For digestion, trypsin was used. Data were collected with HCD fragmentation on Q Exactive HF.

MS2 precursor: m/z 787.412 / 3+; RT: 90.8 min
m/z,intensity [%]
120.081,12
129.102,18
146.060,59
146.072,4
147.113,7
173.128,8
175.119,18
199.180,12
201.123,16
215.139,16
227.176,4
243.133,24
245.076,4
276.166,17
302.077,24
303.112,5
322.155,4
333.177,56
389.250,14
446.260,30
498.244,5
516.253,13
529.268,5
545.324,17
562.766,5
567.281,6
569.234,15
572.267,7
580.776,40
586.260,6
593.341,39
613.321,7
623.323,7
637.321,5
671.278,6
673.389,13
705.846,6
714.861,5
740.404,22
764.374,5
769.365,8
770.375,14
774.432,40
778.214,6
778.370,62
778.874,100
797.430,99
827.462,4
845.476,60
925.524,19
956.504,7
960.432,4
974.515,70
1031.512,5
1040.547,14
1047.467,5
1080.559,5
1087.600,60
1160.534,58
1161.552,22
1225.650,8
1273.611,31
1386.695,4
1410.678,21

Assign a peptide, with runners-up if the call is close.
ISTDKGTVNDEIIEATQVIGEK
Confidence: almost certain, 99%
Next best: n/a

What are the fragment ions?
974.515 y9 | 1087.600 y10 | 845.476 y8 | 1160.534 b11 | 333.177 y3 | 580.776 b11++ | 774.432 y7 | 1273.611 b12 | 446.260 y4 | 243.133 int EI | 129.102 y1-H2O | 545.324 y5 | 215.139 int EI-CO | 201.123 b2 | 673.389 y6 | 516.253 b10++ | 199.180 int II-CO | 173.128 a2 | 572.267 b11-NH3++ | 147.113 y1 | 956.504 y9-H2O | 1080.559 y20++ | 1031.512 b10 | 637.321 b12++ | 1386.695 b13 | 227.176 int II | 827.462 y8-H2O | 245.076 int DE